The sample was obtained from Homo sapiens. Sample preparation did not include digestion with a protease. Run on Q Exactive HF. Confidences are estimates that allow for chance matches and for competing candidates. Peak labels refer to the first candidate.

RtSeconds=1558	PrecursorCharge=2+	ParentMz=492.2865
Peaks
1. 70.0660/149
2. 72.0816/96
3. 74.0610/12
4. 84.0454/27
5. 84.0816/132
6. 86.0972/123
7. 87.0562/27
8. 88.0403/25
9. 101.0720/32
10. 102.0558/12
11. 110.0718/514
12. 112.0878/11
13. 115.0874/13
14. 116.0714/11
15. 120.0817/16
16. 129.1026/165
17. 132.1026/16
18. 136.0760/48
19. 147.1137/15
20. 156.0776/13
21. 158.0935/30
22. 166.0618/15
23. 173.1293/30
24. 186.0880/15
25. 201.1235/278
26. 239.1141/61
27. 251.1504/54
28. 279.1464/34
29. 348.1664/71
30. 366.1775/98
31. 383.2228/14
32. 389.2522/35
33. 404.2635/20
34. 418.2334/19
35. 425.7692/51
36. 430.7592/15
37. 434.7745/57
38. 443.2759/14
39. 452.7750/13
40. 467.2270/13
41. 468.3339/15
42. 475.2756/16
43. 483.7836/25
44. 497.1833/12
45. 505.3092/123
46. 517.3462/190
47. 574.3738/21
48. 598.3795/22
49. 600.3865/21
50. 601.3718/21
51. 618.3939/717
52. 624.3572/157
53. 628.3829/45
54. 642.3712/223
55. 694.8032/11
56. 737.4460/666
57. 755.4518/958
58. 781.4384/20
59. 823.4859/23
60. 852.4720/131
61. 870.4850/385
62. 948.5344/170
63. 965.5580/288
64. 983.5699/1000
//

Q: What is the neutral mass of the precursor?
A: The value is 982.558 Da, the product of (m/z − 1.00728) and 2.

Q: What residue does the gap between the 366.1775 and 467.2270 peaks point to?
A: gap=101.0495; residue=threonine (T); residue mass=101.0477

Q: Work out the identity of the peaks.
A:
Imm-T: 74.06
Imm-K-NH3: 84.08
Imm-L/I: 86.10
a1: 88.04
Imm-H: 110.07
Imm-R-NH3: 112.09
y1: 132.10
a2: 201.12
HT internal: 239.11
IH internal: 251.15
b3-H2O: 348.17
b3: 366.18
y3: 389.25
y7-H2O++: 425.77
y7++: 434.77
b4: 467.23
y4: 517.35
y5-H2O: 600.39
y5-NH3: 601.37
y5: 618.39
y6-H2O: 737.45
y6: 755.45
b7: 852.47
parent: 983.57

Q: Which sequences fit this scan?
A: DIHTKTRL (0.99)

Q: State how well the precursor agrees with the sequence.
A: Error in ppm: +2.5 (calculated m/z 492.2853).

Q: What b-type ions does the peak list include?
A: b3, b4 and b7.